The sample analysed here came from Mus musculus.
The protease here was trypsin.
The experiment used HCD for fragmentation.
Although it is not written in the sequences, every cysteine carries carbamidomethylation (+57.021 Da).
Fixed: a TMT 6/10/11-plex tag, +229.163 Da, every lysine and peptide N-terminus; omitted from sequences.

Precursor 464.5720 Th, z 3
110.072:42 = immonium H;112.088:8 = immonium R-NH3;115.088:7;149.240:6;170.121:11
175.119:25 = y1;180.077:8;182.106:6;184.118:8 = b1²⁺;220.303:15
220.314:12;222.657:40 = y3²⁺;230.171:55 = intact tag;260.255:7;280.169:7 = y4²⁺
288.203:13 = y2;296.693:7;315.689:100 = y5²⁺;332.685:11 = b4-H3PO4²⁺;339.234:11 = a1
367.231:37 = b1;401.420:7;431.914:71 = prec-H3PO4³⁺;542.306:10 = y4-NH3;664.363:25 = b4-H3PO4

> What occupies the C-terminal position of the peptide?
Residue: arginine (R).

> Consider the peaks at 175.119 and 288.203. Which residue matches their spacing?
Measured gap 113.084 versus residue mass 113.084: a match to leucine or isoleucine (L/I).

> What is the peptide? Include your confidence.
HLS(+79.97)DADRLR
Estimated confidence: almost certain

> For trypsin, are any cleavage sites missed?
Missed sites: 1, after R7.

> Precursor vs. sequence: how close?
Expected m/z 464.5713; deviation +1.5 ppm.